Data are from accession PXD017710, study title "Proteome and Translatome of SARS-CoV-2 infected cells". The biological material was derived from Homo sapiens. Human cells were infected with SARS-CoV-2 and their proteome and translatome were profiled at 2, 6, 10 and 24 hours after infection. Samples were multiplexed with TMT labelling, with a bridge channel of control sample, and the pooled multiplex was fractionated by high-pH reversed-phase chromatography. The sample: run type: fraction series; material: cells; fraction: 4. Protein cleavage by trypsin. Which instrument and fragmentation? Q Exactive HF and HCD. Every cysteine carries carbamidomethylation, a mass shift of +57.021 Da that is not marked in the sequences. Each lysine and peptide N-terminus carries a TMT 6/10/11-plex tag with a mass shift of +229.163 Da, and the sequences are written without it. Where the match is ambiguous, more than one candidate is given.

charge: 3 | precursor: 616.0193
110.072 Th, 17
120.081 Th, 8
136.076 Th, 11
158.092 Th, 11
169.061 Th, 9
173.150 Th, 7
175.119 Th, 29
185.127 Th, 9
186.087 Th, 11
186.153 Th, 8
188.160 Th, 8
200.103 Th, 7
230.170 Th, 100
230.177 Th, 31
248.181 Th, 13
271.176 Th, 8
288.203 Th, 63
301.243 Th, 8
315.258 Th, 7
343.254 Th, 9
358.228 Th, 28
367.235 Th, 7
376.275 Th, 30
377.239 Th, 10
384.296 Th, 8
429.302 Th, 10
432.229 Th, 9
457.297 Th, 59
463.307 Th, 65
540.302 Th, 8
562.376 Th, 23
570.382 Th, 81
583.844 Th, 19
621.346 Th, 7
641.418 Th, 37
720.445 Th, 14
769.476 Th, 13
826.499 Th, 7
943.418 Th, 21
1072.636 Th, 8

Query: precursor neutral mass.
Using (m/z − 1.00728) × 3, the mass is 1845.036 Da.

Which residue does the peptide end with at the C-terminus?
K, lysine.

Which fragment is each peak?
y1 = 376.275 | y2 = 463.307 | y3 = 562.376 | y5 = 720.445 | b2 = 358.228 | b3 = 457.297 | b4 = 570.382 | b5 = 641.418 | b6 = 769.476 | b7 = 826.499 | a3 = 429.302 | internal QG-CO = 158.092 | internal LA = 185.127 | internal QG = 186.087 | internal AQ = 200.103 | whole tag = 230.170

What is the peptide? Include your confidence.
GAVLAQGQGDGTVSK (99%)

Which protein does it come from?
DNA-binding protein RFX5 (RFX5, P48382), residues 527 to 541.